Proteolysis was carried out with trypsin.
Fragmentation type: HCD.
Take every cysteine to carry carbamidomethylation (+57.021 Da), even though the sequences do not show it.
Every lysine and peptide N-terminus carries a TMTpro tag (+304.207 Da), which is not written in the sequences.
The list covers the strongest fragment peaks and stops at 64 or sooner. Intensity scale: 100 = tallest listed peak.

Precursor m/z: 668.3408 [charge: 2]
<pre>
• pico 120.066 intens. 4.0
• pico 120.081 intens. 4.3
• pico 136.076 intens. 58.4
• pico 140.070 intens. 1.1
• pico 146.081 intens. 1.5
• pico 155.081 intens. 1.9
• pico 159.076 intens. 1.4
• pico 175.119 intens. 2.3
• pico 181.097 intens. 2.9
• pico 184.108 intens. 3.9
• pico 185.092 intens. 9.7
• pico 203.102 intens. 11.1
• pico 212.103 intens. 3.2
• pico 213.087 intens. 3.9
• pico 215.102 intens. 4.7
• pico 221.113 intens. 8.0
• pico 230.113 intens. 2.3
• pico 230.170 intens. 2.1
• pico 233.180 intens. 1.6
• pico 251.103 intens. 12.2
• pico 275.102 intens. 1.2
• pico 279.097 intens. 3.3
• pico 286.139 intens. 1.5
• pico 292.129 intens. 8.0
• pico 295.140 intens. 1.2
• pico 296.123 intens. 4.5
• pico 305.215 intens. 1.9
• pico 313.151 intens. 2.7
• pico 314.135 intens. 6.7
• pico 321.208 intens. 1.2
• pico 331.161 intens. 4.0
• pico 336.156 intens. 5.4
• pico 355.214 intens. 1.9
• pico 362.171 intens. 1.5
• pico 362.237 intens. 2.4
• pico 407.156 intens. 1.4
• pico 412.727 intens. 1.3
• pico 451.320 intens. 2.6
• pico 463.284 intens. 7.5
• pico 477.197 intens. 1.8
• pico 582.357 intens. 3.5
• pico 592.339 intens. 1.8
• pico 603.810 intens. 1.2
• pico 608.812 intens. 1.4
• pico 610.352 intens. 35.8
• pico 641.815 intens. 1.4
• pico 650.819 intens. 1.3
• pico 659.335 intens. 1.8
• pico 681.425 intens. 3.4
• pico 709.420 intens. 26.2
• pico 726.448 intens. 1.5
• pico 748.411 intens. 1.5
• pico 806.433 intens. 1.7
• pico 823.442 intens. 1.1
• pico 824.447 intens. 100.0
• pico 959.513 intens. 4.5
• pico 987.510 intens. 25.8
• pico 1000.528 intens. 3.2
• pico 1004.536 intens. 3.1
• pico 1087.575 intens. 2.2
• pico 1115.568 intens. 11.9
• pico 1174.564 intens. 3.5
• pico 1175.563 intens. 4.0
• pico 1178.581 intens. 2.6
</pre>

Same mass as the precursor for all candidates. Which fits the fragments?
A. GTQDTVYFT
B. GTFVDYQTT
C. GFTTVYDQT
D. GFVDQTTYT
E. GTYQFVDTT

GTFVDYQTT (B).

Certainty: high
Peak assignments: 120.066 y(1), 120.081 imm(F), 136.076 imm(Y), 203.102 y(2)-H2O, 212.103 int(QT-H2O), 215.102 int(VD), 221.113 y(2), 230.113 int(QT), 251.103 int(DY-CO), 279.097 int(DY), 292.129 int(YQ), 305.215 tag ion, 331.161 y(3)-H2O, 362.171 int(FVD), 362.237 b(1), 407.156 int(DYQ), 463.284 b(2), 582.357 a(3), 592.339 b(3)-H2O, 610.352 b(3), 659.335 precursor-H2O²⁺, 681.425 a(4), 709.420 b(4), 806.433 b(5)-H2O, 824.447 b(5), 959.513 a(6), 987.510 b(6), 1087.575 a(7), 1115.568 b(7)